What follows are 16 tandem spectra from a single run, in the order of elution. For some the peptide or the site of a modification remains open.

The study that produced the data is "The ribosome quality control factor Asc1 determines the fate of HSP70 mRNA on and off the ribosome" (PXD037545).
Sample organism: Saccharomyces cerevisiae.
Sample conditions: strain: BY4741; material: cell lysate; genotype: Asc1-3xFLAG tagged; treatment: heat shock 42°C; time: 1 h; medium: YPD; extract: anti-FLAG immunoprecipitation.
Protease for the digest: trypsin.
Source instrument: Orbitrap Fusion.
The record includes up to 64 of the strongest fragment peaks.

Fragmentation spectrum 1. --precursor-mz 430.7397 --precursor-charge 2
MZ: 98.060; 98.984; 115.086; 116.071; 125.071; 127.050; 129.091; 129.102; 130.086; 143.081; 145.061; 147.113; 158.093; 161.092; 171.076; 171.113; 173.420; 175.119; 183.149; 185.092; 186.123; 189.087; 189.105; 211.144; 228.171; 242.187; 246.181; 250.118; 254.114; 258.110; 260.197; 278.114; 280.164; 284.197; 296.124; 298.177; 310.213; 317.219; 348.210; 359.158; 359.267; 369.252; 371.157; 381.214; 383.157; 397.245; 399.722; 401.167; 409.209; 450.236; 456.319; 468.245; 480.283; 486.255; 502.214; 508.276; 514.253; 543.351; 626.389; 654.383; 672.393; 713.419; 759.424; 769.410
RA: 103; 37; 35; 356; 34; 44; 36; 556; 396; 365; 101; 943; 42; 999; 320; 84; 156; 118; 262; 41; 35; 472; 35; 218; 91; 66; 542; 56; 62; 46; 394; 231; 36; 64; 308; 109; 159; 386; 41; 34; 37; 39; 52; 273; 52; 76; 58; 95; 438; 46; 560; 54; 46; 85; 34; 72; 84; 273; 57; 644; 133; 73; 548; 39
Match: TST[Formyl]SPIVK (0.90)
Annotation:
- 161.092: a2
- 147.113: y1
- 654.383: y6-H2O
- 456.319: y4
- 129.102: y1-H2O
- 759.424: y7
- 246.181: y2
- 189.087: b2
- 130.086: y1-NH3
- 171.076: b2-H2O
- 543.351: y5
- 183.149: int. PI-CO
- 211.144: int. PI
- 310.213: int. PIV
- 672.393: y6
- 298.177: int. SPI
- 401.167: int. ST[Formyl]SP
- 228.171: y2-H2O
- 397.245: int. SPIV
- 185.092: int. SP
- 359.267: y3
- 280.164: int. SPI-H2O
- 502.214: b5

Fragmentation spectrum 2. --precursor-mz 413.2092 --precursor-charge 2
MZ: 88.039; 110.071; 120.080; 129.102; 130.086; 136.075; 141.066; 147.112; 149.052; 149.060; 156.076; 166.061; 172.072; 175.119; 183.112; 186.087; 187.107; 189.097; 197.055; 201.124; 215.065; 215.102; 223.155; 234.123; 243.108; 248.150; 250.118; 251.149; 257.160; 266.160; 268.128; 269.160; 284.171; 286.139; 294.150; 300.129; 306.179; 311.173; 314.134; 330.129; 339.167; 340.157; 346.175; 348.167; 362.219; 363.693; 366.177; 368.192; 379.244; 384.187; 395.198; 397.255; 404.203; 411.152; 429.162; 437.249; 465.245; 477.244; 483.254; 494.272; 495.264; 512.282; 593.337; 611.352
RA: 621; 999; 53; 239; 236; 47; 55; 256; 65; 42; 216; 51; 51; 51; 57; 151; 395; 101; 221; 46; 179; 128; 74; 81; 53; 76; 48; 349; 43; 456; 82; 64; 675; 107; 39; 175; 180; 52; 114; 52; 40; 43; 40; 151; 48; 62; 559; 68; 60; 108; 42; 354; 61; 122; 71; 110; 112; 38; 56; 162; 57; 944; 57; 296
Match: [Formyl]-ADVDLHK (0.85)
Organism: Saccharomyces cerevisiae
Annotation:
- 110.071: imm. H
- 512.282: y4
- 284.171: y2
- 88.039: imm. D
- 366.177: int. DLH
- 266.160: y2-H2O
- 187.107: int. DV-CO
- 397.255: y3
- 251.149: int. LH
- 611.352: y5
- 147.112: y1
- 129.102: y1-H2O
- 130.086: y1-NH3
- 197.055: b2-H2O
- 306.179: y5++
- 215.065: b2
- 494.272: y4-H2O
- 215.102: int. DV
- 411.152: b4-H2O
- 314.134: b3
- 465.245: int. VDLH
- 286.139: a3
- 223.155: int. LH-CO
- 429.162: b4
- 363.693: y6++
- 404.203: precursor-H2O++
- 379.244: y3-H2O
- 495.264: y4-NH3
- 593.337: y5-H2O
- 330.129: int. DVD
- 340.157: b6++

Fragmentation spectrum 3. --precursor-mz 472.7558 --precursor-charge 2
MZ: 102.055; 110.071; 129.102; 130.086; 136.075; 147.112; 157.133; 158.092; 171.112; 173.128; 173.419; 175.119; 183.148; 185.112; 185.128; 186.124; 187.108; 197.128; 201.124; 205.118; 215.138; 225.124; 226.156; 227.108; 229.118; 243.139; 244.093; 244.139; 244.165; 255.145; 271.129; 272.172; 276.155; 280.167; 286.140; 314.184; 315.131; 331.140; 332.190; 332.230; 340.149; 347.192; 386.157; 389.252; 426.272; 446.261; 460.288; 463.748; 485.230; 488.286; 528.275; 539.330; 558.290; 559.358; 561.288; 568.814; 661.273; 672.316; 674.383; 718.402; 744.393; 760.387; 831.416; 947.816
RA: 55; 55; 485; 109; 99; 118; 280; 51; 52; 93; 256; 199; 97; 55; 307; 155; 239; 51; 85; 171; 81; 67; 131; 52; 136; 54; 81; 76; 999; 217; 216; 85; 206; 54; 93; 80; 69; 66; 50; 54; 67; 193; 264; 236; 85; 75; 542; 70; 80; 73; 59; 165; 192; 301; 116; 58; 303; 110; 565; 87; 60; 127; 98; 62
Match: [Formyl]-EIDVAGGKK (0.90)
Organism: Saccharomyces cerevisiae
Annotation:
- 674.383: y7
- 460.288: y5
- 129.102: y1-H2O
- 559.358: y6
- 386.157: b3
- 389.252: y4
- 271.129: b2
- 147.112: y1
- 130.086: y1-NH3
- 286.140: int. DVA
- 314.184: int. AGGK
- 485.230: b4
- 463.748: precursor-H2O++
- 102.055: imm. E
- 332.230: y3

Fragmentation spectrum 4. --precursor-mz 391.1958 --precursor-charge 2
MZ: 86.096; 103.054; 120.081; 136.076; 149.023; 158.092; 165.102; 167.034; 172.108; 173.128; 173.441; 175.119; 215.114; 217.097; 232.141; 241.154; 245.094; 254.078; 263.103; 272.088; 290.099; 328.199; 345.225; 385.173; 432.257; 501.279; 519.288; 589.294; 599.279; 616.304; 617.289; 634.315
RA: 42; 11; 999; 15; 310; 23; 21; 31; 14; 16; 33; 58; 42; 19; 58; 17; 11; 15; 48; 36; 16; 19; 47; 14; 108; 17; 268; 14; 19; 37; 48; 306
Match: FN[Deamidated]SSIGR (0.99)
Annotation:
- 120.081: imm. F
- 634.315: y6
- 519.288: y5
- 432.257: y4
- 175.119: y1
- 232.141: y2
- 617.289: y6-NH3
- 263.103: b2
- 345.225: y3
- 86.096: imm. L/I
- 215.114: y2-NH3
- 616.304: y6-H2O
- 272.088: int. N[Deamidated]SS-H2O
- 158.092: y1-NH3
- 328.199: y3-NH3
- 501.279: y5-H2O
- 290.099: int. N[Deamidated]SS
- 245.094: b2-H2O

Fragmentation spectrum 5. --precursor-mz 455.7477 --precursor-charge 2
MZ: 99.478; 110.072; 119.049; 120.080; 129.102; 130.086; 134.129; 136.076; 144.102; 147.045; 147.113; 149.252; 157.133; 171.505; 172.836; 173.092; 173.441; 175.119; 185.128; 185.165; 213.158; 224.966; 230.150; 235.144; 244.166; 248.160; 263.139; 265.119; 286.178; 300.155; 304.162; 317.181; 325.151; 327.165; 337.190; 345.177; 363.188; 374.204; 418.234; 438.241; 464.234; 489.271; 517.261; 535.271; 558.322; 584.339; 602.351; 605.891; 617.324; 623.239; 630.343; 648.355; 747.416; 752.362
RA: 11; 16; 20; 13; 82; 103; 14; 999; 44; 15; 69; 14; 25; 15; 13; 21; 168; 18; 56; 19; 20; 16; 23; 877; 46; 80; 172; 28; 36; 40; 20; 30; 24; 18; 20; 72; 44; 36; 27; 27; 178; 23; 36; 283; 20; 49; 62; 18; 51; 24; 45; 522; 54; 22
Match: YVIATS[Formyl]TK (0.85)
Annotation:
- 136.076: imm. Y
- 235.144: a2
- 648.355: y6
- 535.271: y5
- 464.234: y4
- 263.139: b2
- 130.086: y1-NH3
- 129.102: y1-H2O
- 248.160: y2
- 345.177: y3-H2O
- 147.113: y1
- 185.128: int. IA
- 630.343: y6-H2O
- 363.188: y3
- 286.178: int. IAT
- 517.261: y5-H2O
- 157.133: int. IA-CO
- 230.150: y2-H2O
- 173.092: int. AT
- 213.158: int. VI
- 185.165: int. VI-CO

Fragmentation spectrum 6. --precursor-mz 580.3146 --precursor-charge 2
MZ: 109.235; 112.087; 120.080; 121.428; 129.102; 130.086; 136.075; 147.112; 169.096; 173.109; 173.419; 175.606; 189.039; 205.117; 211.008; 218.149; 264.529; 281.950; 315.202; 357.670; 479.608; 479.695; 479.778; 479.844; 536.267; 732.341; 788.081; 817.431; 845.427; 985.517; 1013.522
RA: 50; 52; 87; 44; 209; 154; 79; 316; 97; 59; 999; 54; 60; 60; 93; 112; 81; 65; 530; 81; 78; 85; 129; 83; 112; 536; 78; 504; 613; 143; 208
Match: [Formyl]-ATFRNNLPAK (0.30); or AT[Formyl]FRNNLPAK (0.05)
Annotation for the leading candidate:
- 845.427: b7
- 732.341: b6
- 315.202: y3
- 817.431: a7
- 147.112: y1
- 129.102: y1-H2O
- 1013.522: b9
- 130.086: y1-NH3
- 985.517: a9
- 218.149: y2
- 169.096: int. PA
- 120.080: imm. F
- 357.670: b6-H2O++
- 112.087: imm. R-NH3

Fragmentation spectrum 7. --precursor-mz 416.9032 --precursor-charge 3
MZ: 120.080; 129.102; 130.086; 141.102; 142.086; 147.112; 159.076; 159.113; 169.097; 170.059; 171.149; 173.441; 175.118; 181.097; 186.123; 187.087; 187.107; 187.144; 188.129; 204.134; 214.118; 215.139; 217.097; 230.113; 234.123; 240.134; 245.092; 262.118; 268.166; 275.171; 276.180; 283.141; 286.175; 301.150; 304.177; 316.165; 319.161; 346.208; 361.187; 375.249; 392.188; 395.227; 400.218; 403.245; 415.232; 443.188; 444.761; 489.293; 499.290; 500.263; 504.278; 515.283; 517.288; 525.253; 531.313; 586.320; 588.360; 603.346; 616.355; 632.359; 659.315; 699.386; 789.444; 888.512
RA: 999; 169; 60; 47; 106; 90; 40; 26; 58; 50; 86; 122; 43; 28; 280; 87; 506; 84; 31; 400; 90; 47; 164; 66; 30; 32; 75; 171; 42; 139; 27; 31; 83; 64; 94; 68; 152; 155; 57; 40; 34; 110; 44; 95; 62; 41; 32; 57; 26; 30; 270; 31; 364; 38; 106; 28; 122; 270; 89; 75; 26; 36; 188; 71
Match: FNVVK[Carboxymethyl]VSAAAGK (0.75)
Annotation:
- 120.080: imm. F
- 187.107: y2-NH3
- 204.134: y2
- 186.123: y2-H2O
- 603.346: y7
- 504.278: y6
- 789.444: y8
- 262.118: b2
- 129.102: y1-H2O
- 346.208: y4
- 275.171: y3
- 395.227: y8++
- 214.118: int. NV
- 147.112: y1
- 286.175: int. VK[Carboxymethyl]
- 245.092: b2-NH3
- 888.512: y9
- 230.113: int. SAA
- 301.150: int. SAAA
- 130.086: y1-NH3
- 361.187: b3
- 400.218: y5-NH3
- 159.076: int. SA
- 444.761: y9++
- 234.123: a2
- 586.320: y7-NH3
- 499.290: int. NVVK[Carboxymethyl]

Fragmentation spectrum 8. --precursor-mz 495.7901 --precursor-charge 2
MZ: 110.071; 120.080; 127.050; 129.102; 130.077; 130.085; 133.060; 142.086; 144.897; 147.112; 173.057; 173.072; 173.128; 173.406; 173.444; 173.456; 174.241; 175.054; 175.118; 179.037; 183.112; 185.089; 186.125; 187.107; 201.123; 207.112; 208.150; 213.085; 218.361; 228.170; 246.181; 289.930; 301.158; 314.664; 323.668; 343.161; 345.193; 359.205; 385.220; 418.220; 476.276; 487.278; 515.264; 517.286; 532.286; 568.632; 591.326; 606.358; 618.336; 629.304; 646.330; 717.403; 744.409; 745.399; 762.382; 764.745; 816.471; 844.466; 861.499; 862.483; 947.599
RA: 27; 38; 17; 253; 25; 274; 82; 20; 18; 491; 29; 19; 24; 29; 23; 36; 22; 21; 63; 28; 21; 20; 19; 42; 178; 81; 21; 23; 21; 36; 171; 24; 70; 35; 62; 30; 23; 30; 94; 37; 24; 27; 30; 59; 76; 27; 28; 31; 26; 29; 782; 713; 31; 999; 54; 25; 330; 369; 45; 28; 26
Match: [Formyl]-TVRFNVVK (0.65)
Annotation:
- 745.399: b6
- 646.330: b5
- 717.403: a6
- 147.112: y1
- 844.466: b7
- 816.471: a7
- 130.085: y1-NH3
- 129.102: y1-H2O
- 201.123: a2
- 246.181: y2
- 385.220: b3
- 532.286: b4
- 323.668: b5++
- 517.286: int. VRFN
- 120.080: imm. F
- 418.220: int. RFN
- 228.170: y2-H2O
- 314.664: b5-H2O++
- 606.358: y5
- 515.264: b4-NH3
- 629.304: b5-NH3
- 487.278: precursor-NH3++
- 618.336: a5

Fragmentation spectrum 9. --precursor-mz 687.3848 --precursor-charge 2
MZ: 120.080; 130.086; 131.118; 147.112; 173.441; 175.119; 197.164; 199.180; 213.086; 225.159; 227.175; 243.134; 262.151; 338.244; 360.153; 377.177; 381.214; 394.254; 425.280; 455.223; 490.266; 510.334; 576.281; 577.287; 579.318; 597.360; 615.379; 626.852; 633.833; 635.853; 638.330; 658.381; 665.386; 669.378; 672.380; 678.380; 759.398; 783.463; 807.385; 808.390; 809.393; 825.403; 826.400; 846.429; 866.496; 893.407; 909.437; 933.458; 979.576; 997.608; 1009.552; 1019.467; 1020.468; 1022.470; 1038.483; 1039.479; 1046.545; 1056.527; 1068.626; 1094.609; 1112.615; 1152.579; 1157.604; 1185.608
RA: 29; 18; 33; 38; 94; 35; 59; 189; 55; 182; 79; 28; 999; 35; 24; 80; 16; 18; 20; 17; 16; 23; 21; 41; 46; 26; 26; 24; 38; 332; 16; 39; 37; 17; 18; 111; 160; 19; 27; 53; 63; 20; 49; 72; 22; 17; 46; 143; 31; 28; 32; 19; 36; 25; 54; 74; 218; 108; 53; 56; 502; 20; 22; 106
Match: LLSTISSQ[Deamidated]IPGTR (0.45)
Annotation:
- 199.180: a2
- 759.398: y7
- 678.380: precursor-H2O++
- 227.175: b2
- 846.429: y8
- 175.119: y1
- 597.360: b6-H2O

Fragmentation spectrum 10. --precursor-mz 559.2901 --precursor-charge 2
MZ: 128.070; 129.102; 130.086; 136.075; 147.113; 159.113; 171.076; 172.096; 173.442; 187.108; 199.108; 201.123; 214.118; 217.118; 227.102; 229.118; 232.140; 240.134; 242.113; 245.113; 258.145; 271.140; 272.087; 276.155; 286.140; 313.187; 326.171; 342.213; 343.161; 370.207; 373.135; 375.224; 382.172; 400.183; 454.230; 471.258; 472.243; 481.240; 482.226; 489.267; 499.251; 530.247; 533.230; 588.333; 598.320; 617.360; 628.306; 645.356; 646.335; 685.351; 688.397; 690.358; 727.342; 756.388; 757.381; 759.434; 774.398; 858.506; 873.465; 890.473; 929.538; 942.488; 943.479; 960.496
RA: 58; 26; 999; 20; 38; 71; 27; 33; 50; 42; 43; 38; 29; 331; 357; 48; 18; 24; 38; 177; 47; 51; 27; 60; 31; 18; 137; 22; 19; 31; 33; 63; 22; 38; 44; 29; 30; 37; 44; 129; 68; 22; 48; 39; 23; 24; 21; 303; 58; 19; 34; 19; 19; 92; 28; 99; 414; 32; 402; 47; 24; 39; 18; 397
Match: K[Formyl]NVETLEEK (0.45); or [Formyl]-KNVETLEEK (0.35)
Annotation for the leading candidate:
- 130.086: y1-NH3
- 499.251: b4
- 276.155: y2
- 271.140: b2
- 258.145: y2-H2O
- 482.226: b4-NH3
- 147.113: y1
- 481.240: y8++
- 370.207: b3
- 472.243: y8-H2O++
- 471.258: a4
- 129.102: a1
- 342.213: a3
- 343.161: int. NVE
- 943.479: y8-H2O

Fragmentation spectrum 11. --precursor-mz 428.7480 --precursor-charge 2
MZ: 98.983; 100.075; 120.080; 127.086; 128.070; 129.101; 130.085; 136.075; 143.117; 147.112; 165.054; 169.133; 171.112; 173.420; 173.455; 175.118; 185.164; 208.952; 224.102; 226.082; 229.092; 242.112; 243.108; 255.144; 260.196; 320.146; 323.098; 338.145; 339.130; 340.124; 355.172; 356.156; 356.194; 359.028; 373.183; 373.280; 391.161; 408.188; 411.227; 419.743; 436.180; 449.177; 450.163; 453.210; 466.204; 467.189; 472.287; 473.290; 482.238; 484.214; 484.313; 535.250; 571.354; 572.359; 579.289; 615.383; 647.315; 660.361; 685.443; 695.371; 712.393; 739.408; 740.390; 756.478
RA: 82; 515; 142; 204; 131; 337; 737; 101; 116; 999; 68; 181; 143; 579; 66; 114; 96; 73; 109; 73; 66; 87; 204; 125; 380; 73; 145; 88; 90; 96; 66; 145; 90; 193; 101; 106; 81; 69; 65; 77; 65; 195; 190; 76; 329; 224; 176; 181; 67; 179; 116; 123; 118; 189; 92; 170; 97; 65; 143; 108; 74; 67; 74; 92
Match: [Formyl]-VNNQLIK (0.85)
Annotation:
- 147.112: y1
- 130.085: y1-NH3
- 100.075: a1
- 260.196: y2
- 129.101: y1-H2O
- 466.204: b4-H2O
- 467.189: b4-NH3
- 243.108: int. NQ
- 484.214: b4
- 615.383: y5
- 356.156: b3
- 128.070: b1
- 484.313: y4-NH3
- 224.102: b2-H2O
- 373.280: y3
- 579.289: b5-H2O
- 356.194: int. NQL
- 339.130: b3-NH3
- 338.145: b3-H2O
- 242.112: b2
- 419.743: precursor-H2O++
- 712.393: y6-NH3
- 229.092: int. NN

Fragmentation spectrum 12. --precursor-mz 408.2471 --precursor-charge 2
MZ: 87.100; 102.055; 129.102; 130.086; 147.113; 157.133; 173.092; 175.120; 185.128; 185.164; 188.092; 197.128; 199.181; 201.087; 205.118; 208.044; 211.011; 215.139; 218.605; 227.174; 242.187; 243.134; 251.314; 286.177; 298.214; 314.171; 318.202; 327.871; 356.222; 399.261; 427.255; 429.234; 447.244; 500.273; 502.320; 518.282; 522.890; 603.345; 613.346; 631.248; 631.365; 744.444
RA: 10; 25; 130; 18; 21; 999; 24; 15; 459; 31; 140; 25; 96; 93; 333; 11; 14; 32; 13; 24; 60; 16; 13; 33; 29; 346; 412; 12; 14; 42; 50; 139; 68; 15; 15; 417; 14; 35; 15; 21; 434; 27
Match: IALEIEK (0.35); or AIELLEK (0.25)
Annotation for the leading candidate:
- 157.133: a2
- 185.128: b2
- 631.365: y5
- 518.282: y4
- 314.171: int. ALE
- 129.102: y1-H2O
- 427.255: b4
- 399.261: a4
- 215.139: int. LE-CO
- 298.214: b3
- 102.055: imm. E
- 147.113: y1
- 130.086: y1-NH3
- 243.134: int. LE
- 500.273: y4-H2O

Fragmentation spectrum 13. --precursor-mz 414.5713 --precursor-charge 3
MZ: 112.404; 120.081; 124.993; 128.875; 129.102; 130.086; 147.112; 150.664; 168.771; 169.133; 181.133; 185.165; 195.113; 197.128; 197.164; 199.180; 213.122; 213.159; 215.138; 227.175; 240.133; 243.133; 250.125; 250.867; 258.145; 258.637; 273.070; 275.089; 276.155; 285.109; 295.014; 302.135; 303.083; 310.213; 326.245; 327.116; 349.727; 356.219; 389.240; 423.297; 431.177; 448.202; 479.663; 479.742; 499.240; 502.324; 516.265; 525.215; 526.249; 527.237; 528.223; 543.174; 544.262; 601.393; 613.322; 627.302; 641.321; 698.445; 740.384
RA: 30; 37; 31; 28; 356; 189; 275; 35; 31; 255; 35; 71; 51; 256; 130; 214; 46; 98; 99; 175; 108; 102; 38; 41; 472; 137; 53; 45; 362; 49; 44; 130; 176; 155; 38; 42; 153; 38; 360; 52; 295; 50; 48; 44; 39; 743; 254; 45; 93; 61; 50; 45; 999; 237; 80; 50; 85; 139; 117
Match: K[Carboxymethyl]DEIPVLLEK (0.65)
Annotation:
- 544.262: b4
- 502.324: y4
- 258.145: y2-H2O
- 276.155: y2
- 389.240: y3
- 129.102: y1-H2O
- 431.177: b3
- 147.112: y1
- 197.128: int. PV
- 169.133: int. PV-CO
- 516.265: a4
- 601.393: y5
- 199.180: int. LL-CO
- 130.086: y1-NH3
- 227.175: int. LL
- 310.213: int. IPV
- 349.727: y6++
- 698.445: y6
- 302.135: b2
- 740.384: b6
- 243.133: int. EI
- 215.138: int. EI-CO
- 213.159: int. VL
- 526.249: b4-H2O
- 641.321: b5
- 613.322: a5
- 185.165: int. VL-CO
- 527.237: b4-NH3
- 423.297: int. IPVL
- 285.109: b2-NH3
- 356.219: int. LLE
- 326.245: int. VLL

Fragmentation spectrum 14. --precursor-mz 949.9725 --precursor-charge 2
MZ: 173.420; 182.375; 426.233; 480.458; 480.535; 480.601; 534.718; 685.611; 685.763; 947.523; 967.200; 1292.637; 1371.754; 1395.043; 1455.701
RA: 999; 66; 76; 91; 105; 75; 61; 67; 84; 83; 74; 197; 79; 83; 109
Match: SVGTVYTDENN[Deamidated]TPILFK (0.30); or SVGTVYTDEN[Deamidated]NTPILFK (0.25)
Annotation for the leading candidate:
- 1292.637: y11
- 1455.701: y12
- 947.523: y8
- 426.233: b5-H2O

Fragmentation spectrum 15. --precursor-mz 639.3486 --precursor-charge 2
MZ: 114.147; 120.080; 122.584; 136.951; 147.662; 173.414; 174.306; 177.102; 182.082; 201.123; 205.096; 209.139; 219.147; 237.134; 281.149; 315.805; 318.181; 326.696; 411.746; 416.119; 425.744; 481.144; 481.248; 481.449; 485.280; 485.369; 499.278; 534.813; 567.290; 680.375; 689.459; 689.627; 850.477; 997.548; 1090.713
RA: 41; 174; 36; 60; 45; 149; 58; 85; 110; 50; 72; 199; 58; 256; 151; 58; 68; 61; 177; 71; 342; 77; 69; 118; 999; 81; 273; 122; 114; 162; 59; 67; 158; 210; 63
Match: HVSGK[Carboxymethyl]ILGFVY (0.70)
Annotation:
- 425.744: b8++
- 499.278: b9++
- 237.134: b2
- 997.548: b9
- 209.139: a2
- 120.080: imm. F
- 680.375: b6
- 850.477: b8
- 281.149: y2
- 567.290: b5
- 182.082: y1
- 177.102: int. GF-CO
- 205.096: int. GF
- 318.181: int. LGF

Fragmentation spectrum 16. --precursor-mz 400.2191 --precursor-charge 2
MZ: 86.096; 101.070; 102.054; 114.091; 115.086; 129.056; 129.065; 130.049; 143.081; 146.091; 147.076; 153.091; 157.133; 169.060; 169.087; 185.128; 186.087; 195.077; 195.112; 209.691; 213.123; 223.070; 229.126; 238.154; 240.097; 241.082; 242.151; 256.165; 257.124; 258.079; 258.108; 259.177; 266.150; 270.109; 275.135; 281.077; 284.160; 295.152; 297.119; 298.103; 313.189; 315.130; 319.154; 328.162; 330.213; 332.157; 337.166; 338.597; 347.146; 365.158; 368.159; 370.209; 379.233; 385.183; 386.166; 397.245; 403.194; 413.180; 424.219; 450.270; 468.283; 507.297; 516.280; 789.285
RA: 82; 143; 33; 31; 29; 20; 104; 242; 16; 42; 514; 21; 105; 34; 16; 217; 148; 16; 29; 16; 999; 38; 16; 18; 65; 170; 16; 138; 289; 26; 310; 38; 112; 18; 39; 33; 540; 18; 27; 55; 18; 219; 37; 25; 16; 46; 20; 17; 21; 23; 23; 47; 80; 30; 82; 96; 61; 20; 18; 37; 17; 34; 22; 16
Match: [Formyl]-IAALAGQQ (0.70)
Annotation:
- 213.123: b2
- 284.160: b3
- 147.076: y1
- 258.108: y2-NH3
- 257.124: y2-H2O
- 130.049: y1-NH3
- 315.130: y3-NH3
- 185.128: a2
- 186.087: int. GQ
- 101.070: imm. Q
- 256.165: a3
- 266.150: b3-H2O
- 129.065: y1-H2O
- 397.245: b4
- 386.166: y4-NH3
- 86.096: imm. L/I
- 379.233: b4-H2O
- 403.194: y4
- 370.209: int. LAGQ
- 332.157: y3
- 275.135: y2
- 450.270: b5-H2O
- 507.297: b6-H2O
- 114.091: a1
- 385.183: y4-H2O
- 195.112: b2-H2O
- 115.086: int. AA-CO
- 516.280: y5
- 313.189: int. ALAG
- 468.283: b5
- 242.151: int. LAG
- 143.081: int. AA